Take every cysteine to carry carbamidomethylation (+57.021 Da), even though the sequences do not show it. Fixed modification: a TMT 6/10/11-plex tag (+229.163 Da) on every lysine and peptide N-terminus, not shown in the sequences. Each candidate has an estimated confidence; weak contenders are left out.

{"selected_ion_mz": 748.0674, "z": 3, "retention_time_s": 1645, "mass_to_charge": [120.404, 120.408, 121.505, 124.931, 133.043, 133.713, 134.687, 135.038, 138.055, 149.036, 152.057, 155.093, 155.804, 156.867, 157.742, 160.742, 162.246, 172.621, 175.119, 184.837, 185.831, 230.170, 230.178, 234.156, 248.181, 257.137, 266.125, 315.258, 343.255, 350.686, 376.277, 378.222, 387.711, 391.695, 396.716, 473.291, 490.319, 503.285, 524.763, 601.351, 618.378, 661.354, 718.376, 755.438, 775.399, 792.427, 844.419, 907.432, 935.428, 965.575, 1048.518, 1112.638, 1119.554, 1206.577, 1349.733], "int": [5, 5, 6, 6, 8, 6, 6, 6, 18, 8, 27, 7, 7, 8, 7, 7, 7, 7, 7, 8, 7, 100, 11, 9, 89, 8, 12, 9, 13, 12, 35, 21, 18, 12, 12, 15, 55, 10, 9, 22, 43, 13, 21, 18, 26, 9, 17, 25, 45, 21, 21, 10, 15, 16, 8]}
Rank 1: ICGTGGCLASAPLHQNK (confidence 0.99)
Theoretical neutral mass: 2241.1764 Da; Mass error: +1.8 ppm; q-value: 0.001; From protein: SPRY domain-containing protein 7 (Spryd7, Q5M7T2); Position in protein: 48-64; Organism: Rattus norvegicus; Neutral mass: 2241.180 Da
Ions assigned:
133.04 imm. C(cam)
230.17 tag ion
266.13 internal-HQ
315.26 a1
343.26 b1
376.28 y1
378.22 y4^2
473.29 y2-NH3
490.32 y2
503.29 b2
601.35 y3-NH3
618.38 y3
661.35 b4
718.38 b5
755.44 y4
775.40 b6
907.43 a7
935.43 b7
965.58 y6
1048.52 b8
1119.55 b9
1206.58 b10

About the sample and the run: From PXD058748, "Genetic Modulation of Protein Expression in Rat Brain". The sample was sourced from Rattus norvegicus. Recorded for this sample: material: whole brain. Enzymatic digestion was performed using trypsin. Fragmentation by HCD; spectra measured on Orbitrap Fusion.